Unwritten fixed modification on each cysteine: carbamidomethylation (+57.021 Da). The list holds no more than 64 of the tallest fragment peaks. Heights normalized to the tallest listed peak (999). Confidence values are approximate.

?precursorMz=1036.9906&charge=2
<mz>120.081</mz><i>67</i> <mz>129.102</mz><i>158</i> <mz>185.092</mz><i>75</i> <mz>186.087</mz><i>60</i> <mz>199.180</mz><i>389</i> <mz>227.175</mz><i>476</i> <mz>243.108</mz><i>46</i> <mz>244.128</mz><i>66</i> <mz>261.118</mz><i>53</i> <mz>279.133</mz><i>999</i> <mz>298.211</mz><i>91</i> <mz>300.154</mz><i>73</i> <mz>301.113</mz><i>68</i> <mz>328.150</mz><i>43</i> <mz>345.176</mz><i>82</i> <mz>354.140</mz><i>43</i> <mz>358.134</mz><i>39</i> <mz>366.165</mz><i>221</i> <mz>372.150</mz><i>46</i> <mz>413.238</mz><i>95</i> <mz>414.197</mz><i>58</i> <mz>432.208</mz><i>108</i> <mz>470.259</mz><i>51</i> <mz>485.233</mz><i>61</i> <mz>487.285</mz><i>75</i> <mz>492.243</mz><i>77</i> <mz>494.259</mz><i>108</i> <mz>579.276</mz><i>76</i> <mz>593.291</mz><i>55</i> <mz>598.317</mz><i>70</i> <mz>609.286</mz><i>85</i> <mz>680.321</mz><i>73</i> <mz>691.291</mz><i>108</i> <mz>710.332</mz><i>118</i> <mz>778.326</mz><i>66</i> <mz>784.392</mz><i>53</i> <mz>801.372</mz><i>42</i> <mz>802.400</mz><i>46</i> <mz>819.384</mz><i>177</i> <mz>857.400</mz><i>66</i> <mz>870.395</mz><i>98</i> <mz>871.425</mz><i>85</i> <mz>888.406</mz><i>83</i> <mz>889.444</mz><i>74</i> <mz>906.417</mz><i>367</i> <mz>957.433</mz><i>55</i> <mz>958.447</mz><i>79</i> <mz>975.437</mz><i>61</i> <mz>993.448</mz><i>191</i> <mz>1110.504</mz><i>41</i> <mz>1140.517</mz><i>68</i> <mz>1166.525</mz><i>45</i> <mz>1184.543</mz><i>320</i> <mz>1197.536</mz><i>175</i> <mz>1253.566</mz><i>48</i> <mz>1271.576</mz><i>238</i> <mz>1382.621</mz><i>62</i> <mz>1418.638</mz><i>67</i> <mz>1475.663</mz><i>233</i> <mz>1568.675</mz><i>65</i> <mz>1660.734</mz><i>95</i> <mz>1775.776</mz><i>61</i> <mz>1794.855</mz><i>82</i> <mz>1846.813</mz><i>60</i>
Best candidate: LLADGQGFSPETFTDKSPY
Probability correct: 99%
Calculated monoisotopic mass: 2071.9739 Da
Precursor mass error: -3.5 ppm
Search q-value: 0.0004
Protein: Calnexin-like (LOC116292589, A0A6P8HHA9)
Position in protein: 183-201
Measured neutral mass: 2071.967 Da
Termini: one end was not made by the enzyme
Order not fixed by the main ion series: P10-E11, P18-Y19
Annotated peaks:
- 279.133: y2
- 366.165: y3
- 494.259: y4
- 609.286: y5
- 710.332: y6
- 857.400: y7
- 958.447: y8
- 1184.543: y10
- 1271.576: y11
- 1418.638: y12
- 1475.663: y13
- 1660.734: y15
- 1775.776: y16
- 1846.813: y17
- 227.175: b2
- 298.211: b3
- 413.238: b4
- 470.259: b5
- 598.317: b6
- 802.400: b8
- 889.444: b9
- 1794.855: b17
- 1166.525: y10-H2O
- 1253.566: y11-H2O
- 784.392: b8-H2O
- 871.425: b9-H2O
- 199.180: a2
- 185.092: internal SP
- 186.087: internal GQ
- 243.108: internal GQG
- 244.128: internal DK
- 300.154: internal LAD
- 301.113: internal DGQ
- 328.150: internal PET
- 345.176: internal TDK
- 358.134: internal DGQG
- 372.150: internal ADGQ
- 432.208: internal TDKS
- 492.243: internal FTDK
- 691.291: internal PETFTD
- 120.081: imm(F)

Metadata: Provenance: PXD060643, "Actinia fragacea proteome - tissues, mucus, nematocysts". This sample is of Actinia fragacea origin. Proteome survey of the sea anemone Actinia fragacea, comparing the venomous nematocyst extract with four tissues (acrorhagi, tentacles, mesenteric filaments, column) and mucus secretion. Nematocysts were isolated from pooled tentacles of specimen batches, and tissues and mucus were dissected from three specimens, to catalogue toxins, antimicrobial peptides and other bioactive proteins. The protein sample was treated with trypsin for digestion. Instrument: Q Exactive HF.